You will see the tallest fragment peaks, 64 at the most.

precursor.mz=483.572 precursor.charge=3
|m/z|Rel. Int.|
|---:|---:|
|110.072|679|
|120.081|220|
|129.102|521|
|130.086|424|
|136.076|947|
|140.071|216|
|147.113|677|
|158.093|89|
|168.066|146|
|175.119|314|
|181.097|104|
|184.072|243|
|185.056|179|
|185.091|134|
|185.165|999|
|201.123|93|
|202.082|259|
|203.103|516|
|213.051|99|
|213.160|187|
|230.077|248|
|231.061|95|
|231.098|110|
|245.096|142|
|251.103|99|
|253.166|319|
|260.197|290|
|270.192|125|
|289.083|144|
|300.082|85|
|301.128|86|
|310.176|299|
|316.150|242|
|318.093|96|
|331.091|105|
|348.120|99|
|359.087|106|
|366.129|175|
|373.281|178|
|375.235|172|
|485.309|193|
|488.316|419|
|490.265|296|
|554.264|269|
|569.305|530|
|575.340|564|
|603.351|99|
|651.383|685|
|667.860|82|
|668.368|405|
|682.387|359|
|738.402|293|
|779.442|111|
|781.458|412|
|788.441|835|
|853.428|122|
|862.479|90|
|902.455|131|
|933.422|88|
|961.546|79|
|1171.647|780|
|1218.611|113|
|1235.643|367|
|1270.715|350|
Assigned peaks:
- y1 +R, 175.119
- y3 +SL, 375.235
- y4 +I, 488.316
- y5 +Y, 651.383
- y6 +H, 788.441
- y10, 1218.611
- b2 +TE, 231.098
- y1-NH3, 158.093
- y2-H2O, 270.192
- a2, 203.103
- internal-DDS-H2O, 300.082
- internal-DSL, 316.150
- internal-DDS, 318.093
- Imm-H, 110.072
- Imm-Y, 136.076
Ranking:
- TEDDSLHYISLR: firm
Formula: C62H97N17O23
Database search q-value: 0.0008
Species: Spodoptera frugiperda
Neutral mass: 1447.694 Da
Order taken from the database: T1-E2, D3-L6, S10-L11

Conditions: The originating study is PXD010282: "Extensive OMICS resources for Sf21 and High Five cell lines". The study covers Spodoptera frugiperda and Trichoplusia ni. Recorded for this sample: strain: Sf21; material: cells; extract: tryptic peptides, high pH reversed-phase prefractionated; method: MaxQuant Andromeda peak list, HCD FTMS. The peptides result from digestion with trypsin. The peak lists were processed by MaxQuant, which moves fragments of known charge to their 1+ m/z.